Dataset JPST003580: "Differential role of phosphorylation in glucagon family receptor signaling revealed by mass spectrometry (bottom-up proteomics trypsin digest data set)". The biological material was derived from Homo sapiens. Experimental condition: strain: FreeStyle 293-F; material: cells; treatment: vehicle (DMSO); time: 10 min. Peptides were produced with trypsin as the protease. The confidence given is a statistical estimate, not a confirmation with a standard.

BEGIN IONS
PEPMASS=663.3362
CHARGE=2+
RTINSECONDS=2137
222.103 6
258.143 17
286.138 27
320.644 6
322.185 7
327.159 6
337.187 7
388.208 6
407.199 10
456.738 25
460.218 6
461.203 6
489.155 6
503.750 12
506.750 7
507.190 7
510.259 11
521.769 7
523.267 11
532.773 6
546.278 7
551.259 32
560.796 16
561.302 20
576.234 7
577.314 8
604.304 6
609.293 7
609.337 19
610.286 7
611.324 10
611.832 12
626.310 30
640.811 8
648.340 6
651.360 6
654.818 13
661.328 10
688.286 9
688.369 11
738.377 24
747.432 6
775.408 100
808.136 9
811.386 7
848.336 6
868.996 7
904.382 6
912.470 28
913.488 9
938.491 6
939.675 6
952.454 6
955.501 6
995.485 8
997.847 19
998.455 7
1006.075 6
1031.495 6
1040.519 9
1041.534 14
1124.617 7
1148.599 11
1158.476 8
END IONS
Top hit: [+57.0215]-DLQHPNEFIR [0.35] / something else [0.65]
What each peak is: 258.143 (a2); 286.138 (b2); 388.208 (y6++); 456.738 (y7++); 551.259 (b4); 577.314 (y9++); 654.818 (precursor-NH3++); 661.328 (y5-NH3); 775.408 (y6); 912.470 (y7); 1040.519 (y8)